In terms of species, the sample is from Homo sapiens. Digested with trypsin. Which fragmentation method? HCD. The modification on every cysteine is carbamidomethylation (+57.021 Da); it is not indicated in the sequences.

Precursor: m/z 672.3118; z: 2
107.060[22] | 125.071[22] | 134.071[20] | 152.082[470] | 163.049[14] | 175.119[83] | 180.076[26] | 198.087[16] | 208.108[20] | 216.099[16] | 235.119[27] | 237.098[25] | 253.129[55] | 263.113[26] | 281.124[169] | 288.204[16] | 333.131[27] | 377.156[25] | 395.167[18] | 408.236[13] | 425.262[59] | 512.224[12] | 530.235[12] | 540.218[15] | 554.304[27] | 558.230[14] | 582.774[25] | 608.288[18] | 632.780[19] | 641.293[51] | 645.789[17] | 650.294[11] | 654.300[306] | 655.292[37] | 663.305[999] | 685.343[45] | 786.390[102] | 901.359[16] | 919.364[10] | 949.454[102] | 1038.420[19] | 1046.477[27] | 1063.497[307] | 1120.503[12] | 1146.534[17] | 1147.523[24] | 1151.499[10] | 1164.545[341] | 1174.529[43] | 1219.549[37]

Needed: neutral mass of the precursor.
1342.609 Da, i.e. (m/z − 1.00728) × 2.

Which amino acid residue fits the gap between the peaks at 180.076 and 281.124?
That is a gap of 101.048, so it matches threonine (T) (residue mass 101.048).

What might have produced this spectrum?
(+42.01)-HTNYTMEHIR - confident

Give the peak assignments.
y1 = 175.119 | y2 = 288.204 | y3 = 425.262 | y4 = 554.304 | y5 = 685.343 | y6 = 786.390 | y7 = 949.454 | y8 = 1063.497 | y9 = 1164.545 | y9^2+ = 582.774 | b1 = 180.076 | b2 = 281.124 | b3 = 395.167 | b4 = 558.230 | b7 = 919.364 | y3-17 = 408.236 | y8-17 = 1046.477 | y9-18 = 1146.534 | y9-17 = 1147.523 | b2-18 = 263.113 | b3-18 = 377.156 | b4-18 = 540.218 | b9-18 = 1151.499 | a1 = 152.082 | a2 = 253.129 | a4 = 530.235 | prec-18^2+ = 663.305 | int. TN-18 = 198.087 | int. TN = 216.099

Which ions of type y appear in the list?
y1, y2, y3, y4, y5, y6, y7, y8 and y9.

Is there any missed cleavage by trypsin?
Zero missed sites.